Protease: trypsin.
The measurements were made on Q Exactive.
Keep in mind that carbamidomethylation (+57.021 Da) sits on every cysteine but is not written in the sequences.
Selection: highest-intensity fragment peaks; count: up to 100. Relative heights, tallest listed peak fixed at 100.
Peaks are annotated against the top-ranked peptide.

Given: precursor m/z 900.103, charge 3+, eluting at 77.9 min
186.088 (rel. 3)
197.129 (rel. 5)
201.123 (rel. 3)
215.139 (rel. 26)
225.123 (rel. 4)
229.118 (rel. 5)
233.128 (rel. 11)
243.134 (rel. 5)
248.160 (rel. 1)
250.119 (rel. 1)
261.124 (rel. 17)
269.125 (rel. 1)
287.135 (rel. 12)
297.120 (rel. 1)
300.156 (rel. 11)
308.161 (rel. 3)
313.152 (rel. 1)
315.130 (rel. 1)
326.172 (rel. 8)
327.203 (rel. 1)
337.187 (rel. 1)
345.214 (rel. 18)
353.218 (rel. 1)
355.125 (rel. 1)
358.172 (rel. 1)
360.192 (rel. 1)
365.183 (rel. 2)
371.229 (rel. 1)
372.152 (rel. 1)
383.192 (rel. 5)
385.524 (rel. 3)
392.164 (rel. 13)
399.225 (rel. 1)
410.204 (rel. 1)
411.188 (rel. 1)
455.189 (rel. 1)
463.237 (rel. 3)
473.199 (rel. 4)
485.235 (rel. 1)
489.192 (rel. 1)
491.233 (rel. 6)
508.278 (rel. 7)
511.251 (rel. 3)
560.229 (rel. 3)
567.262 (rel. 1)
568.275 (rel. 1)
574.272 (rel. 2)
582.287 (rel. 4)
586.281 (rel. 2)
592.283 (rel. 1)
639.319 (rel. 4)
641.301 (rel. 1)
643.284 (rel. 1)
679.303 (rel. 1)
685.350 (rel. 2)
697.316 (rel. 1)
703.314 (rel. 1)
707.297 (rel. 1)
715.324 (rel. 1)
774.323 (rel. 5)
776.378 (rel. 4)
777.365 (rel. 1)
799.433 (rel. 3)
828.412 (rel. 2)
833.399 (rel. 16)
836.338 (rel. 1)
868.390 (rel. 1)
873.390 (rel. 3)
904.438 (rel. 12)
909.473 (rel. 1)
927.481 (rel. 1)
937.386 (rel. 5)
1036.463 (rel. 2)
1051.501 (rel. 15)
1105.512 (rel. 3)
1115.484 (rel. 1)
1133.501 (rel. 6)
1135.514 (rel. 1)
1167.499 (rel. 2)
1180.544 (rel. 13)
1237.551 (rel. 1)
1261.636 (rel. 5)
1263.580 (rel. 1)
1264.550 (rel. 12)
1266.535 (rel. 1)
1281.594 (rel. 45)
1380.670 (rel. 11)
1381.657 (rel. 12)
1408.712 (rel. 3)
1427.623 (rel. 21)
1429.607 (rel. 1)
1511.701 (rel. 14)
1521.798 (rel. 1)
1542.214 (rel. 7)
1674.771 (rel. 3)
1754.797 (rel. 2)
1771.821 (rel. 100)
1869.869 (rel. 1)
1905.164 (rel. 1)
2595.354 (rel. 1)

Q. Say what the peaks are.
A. 248.16: y2 +TK, 345.21: y3 +P, 508.28: y4 +Y, 639.32: y5 +M, 776.38: y6 +H, 833.40: y7 +G, 904.44: y8 +A, 1051.50: y9 +F, 1180.54: y10 +E, 1281.59: y11 +T, 641.30: y11(2+), 1380.67: y12 +V, 1511.70: y13 +M, 1674.77: y14 +Y, 1771.82: y15 +P, 243.13: b2 +EI, 715.32: b7, 828.41: b8 +L, 927.48: b9 +V, 327.20: y3-H2O, 1263.58: y11-H2O, 1754.80: y15-NH3, 225.12: b2-H2O, 326.17: b3-H2O, 383.19: b4-H2O, 511.25: b5-H2O, 582.29: b6-H2O, 697.32: b7-H2O, 909.47: b9-H2O, 215.14: a2, 186.09: internal-GQ, 197.13: internal-VP, 201.12: internal-VT, 229.12: internal-DL, 233.13: internal-PY-CO, 261.12: internal-PY, 269.13: internal-TGQ-H2O, 287.14: internal-TGQ, 300.16: internal-ADL, 315.13: internal-QAD, 358.17: internal-TGQA, 360.19: internal-VPY, 372.15: internal-GQAD, 392.16: internal-PYM, 399.23: internal-ADLV, 489.19: internal-GHMY, 491.23: internal-VPYM, 592.28: internal-PYMVT

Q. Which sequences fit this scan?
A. EITGQADLVPYMVTEFAGHMYPTK
Confidence in the match: secure, 99%

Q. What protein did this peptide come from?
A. Beta-galactosidase (lacZ, A0A0B7GXG2, Treponema phagedenis), residues 461 to 484.

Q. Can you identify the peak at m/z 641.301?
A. Identity of m/z 641.301: y11(2+) - the last 11 residues (TEFAGHMYPTK), charge 2+.

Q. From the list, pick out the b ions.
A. b2, b7, b8 and b9.

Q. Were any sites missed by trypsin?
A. No missed cleavages.